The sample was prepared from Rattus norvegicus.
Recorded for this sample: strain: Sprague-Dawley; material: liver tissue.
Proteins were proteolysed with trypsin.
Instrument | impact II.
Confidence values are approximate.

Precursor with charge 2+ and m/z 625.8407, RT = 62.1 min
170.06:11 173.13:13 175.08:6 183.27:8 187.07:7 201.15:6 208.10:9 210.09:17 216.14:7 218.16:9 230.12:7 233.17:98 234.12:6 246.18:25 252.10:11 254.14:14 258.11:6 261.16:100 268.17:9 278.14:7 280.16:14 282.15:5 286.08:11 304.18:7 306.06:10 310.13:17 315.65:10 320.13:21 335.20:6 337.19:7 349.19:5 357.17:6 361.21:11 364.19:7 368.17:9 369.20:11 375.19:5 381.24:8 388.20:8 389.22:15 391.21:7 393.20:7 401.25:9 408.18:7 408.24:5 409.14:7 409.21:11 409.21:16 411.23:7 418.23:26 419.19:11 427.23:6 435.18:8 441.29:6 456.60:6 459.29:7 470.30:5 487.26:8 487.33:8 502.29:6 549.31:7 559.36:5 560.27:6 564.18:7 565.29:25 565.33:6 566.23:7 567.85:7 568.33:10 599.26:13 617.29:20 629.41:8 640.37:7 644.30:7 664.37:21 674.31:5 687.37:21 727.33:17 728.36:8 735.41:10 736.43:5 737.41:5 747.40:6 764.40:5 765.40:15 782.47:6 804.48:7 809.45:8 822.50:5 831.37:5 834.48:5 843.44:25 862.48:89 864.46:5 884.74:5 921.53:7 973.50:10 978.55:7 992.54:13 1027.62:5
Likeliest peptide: FIQPTVFGDVK
How sure: firm, 99%
Monoisotopic mass: 1249.6707 Da | Bond coverage: 8 of 10 | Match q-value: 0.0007 | Species: Rattus norvegicus | Neutral mass: 1249.667 Da
Fragment ions: y2 246.18, y3 361.21, y4 418.23, y5 565.29, y6 664.37, y7 765.40, y8 862.48, b2 261.16, b3 389.22, y7-H2O 747.40, y9-NH3 973.50, y9-NH3++ 487.26, a2 233.17, internal VFGD 419.19, internal PTVFGD 617.29